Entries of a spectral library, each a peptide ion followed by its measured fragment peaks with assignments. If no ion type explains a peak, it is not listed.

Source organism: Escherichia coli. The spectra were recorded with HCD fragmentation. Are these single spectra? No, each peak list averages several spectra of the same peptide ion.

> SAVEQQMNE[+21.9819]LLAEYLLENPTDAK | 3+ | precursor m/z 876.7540
- 101.071 [19] [immonium Q]
- 102.055 [22] [immonium E]
- 129.102 [38] [y1-H2O]
- 130.087 [16] [y1-NH3]
- 131.082 [38] [a2]
- 136.076 [84] [immonium Y]
- 147.113 [30] [y1]
- 159.077 [61] [b2]
- 171.113 [15] [internal AV]
- 201.087 [18] [internal AE]
- 201.123 [25] [y2-NH3]
- 218.150 [38] [y2]
- 229.118 [20] [internal VE]
- 243.134 [18] [internal LE]
- 244.093 [21] [internal EN]
- 258.145 [34] [b3]
- 314.136 [29] [internal PTD]
- 333.176 [24] [y3]
- 385.172 [20] [internal PTDA]
- 513.268 [15] [y5-H2O]
- 531.277 [100] [y5]
- 645.321 [40] [y6]
- 887.447 [43] [y8]
- 1000.532 [21] [y9]
- 1011.417 [20] [a9]
- 1039.411 [64] [b9]
- 1124.502 [19] [a10]
- 1152.495 [40] [b10]
- 1437.666 [18] [a13]
- 1465.661 [23] [b13]
Confidence in the match: secure, 99%